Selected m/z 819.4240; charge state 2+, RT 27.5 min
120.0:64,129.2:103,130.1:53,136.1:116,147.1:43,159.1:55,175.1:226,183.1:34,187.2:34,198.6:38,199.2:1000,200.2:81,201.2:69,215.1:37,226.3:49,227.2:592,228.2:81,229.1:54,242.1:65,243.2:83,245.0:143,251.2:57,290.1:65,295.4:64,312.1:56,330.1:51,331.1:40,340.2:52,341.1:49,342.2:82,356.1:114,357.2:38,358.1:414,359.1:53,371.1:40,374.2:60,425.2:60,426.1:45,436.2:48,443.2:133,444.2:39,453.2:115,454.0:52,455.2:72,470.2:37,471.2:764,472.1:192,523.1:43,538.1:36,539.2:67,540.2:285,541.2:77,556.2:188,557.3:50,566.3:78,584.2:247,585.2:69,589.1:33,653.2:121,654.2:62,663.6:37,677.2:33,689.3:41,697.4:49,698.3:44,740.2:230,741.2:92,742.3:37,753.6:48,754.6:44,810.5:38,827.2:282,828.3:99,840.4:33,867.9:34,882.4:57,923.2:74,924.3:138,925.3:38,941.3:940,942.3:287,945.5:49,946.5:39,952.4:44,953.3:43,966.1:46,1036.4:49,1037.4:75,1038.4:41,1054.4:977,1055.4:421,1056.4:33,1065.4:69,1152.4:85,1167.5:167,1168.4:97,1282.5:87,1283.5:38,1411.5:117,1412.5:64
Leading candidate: IIEDIINSSISYDR [99%]
PTMs: none | Molecular formula: C71H116N18O26 | Monoisotopic mass: 1636.8308 Da | Mass error: +1.6 ppm | Cleavages seen: 11 of 13
Annotated peaks: 136.1 is imm(Y), 175.1 is y_1+, 199.2 is a_2+, 227.2 is b_2+, 290.1 is y_2+, 356.1 is b_3+, 357.2 is b_3+ M+1, 443.2 is a_4+, 453.2 is y_3+ or b_4-H2O+, 471.2 is b_4+, 472.1 is b_4+ M+1, 523.1 is y_4-NH3+, 540.2 is y_4+, 541.2 is y_4+ M+1, 556.2 is a_5+, 566.3 is b_5-H2O+, 584.2 is b_5+, 585.2 is b_5+ M+1, 653.2 is y_5+, 654.2 is y_5+ M+1, 697.4 is b_6+, 740.2 is y_6+, 741.2 is y_6+ M+1, 827.2 is y_7+, 828.3 is y_7+ M+1, 924.3 is y_8-NH3+, 925.3 is y_8-NH3+ M+1, 941.3 is y_8+, 942.3 is y_8+ M+1, 1036.4 is y_9-H2O+, 1037.4 is y_9-NH3+, 1038.4 is y_9-NH3+ M+1, 1054.4 is y_9+, 1055.4 is y_9+ M+1, 1167.5 is y_10+, 1168.4 is y_10+ M+1, 1282.5 is y_11+, 1283.5 is y_11+ M+1, 1411.5 is y_12+, 1412.5 is y_12+ M+1

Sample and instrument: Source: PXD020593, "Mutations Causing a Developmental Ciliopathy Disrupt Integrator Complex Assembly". Organisms in this study: Drosophila melanogaster and Homo sapiens. The study identifies INTS13 germline variants in families with an oral-facial-digital ciliopathy and tests how they affect Integrator complex assembly. These runs are affinity pull-downs from nuclear extracts of S2 cells expressing tagged wild-type INTS13, the two patient-derived INTS13 variants, or INTS15, compared with control pull-downs, to identify co-purifying Integrator subunits. Sample details: strain: S2. Proteins were proteolysed with trypsin. Instrument used: Orbitrap Fusion. Low-resolution MS/MS; allow 0.5 m/z on fragment masses.